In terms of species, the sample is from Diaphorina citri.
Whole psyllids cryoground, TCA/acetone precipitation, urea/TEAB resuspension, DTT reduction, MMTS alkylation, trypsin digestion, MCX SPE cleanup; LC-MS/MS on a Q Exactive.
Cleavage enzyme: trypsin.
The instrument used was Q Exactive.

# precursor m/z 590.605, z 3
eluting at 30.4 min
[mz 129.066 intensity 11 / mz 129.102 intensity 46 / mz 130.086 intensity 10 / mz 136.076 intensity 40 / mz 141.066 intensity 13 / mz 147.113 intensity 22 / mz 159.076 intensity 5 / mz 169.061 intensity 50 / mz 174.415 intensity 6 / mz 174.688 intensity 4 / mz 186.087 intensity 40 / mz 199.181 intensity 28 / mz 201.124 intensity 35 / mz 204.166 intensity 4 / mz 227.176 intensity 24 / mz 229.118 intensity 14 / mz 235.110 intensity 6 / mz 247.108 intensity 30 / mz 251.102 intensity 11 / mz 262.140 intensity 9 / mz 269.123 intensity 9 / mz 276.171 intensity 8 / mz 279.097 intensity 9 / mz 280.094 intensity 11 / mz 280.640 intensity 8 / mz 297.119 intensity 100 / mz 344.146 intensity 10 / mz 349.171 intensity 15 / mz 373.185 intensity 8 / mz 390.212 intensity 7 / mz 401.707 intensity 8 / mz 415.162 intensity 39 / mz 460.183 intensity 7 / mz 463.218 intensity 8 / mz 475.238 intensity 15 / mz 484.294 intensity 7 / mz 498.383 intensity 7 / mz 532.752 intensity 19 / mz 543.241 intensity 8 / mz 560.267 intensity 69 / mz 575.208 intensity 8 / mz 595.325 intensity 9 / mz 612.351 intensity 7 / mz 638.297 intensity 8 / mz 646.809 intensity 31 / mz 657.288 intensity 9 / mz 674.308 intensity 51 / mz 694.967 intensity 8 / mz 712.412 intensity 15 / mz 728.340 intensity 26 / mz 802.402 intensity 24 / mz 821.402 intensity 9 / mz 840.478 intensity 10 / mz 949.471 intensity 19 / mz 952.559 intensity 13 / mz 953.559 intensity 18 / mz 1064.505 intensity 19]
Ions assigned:
ion	m/z
y1	147.113
y2	262.140
y3	349.171
y4	463.218
y5	560.267
y5++	280.640
y6	674.308
y7	802.402
y7++	401.707
y8	949.471
y8++	475.238
y9	1064.505
y9++	532.752
y11++	646.809
y12++	728.340
y1-H2O	129.102
y1-NH3	130.086
y5-NH3	543.241
y6-NH3	657.288
y11-NH3++	638.297
b2-H2O	169.061
b3-H2O	297.119
b4-H2O	460.183
b5-H2O	575.208
a2	159.076
int GQ	186.087
int DL-CO	201.124
int DL	229.118
int YD-CO	251.102
int FK	276.171
int YD	279.097
int DLD	344.146
int FKN	390.212
immonium Y	136.076
Likeliest peptide: EGQYDLDFKNPNSDK
Estimated confidence: very high
PTMs: none | Formula: C76H112N20O29 | Calculated monoisotopic mass: 1768.7904 Da | Bond coverage: 11 of 14 | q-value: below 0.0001 | Protein: Enolase (LOC103518187, A0A3Q0JGQ6) | Organism: Diaphorina citri | Precursor neutral mass: 1768.793 Da | Order taken from the database: E1-Q3, D5-L6